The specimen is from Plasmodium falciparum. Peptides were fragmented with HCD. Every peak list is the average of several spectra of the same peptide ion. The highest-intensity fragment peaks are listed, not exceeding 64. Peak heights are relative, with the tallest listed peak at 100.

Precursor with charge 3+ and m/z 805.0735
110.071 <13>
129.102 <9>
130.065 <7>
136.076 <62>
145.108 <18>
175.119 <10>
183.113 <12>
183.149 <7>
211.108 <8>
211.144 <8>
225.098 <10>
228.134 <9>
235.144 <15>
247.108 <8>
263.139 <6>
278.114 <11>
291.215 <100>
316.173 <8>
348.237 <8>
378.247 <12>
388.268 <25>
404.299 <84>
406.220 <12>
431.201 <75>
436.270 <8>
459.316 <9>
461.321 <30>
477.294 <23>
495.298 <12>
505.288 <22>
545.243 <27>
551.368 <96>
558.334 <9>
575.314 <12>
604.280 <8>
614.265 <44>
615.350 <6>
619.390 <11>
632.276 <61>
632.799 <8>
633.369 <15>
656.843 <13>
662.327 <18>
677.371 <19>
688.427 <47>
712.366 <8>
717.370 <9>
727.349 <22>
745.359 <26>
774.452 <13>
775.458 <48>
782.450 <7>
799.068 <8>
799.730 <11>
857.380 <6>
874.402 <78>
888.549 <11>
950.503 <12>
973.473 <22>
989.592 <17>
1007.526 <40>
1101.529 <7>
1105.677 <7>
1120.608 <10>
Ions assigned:
110.071: Imm-H
136.076: Imm-Y
145.108: intact tag
225.098: internal SH
228.134: internal VQ
291.215: y1
316.173: b2
404.299: y2
431.201: b3
495.298: y7++
545.243: b4
551.368: y3
575.314: y8++
604.280: a5
614.265: b5-H2O
632.276: b5
656.843: y9++
688.427: y4
712.366: y10-NH3++
717.370: a6
727.349: b6-H2O
745.359: b6
775.458: y5
799.068: prec-H2O+++
857.380: b7-NH3
874.402: b7
888.549: y6
973.473: b8
989.592: y7
1101.529: b9
Likeliest peptide: (+144.10)-GNDNSIEVQYC(+57.02)TLSHFLK(+144.10)
Confidence: almost certain
PTMs: an iTRAQ 4-plex tag on the N-terminus, carbamidomethylation on C11 and an iTRAQ 4-plex tag on K18
Chemical formula: C100[13C]6H165N27[15N]2O33S
Theoretical neutral mass: 2412.1987 Da
Share of listed intensity explained: 69%
Cleavages seen: 16 of 17
Residues the ladder does not order: G1-N2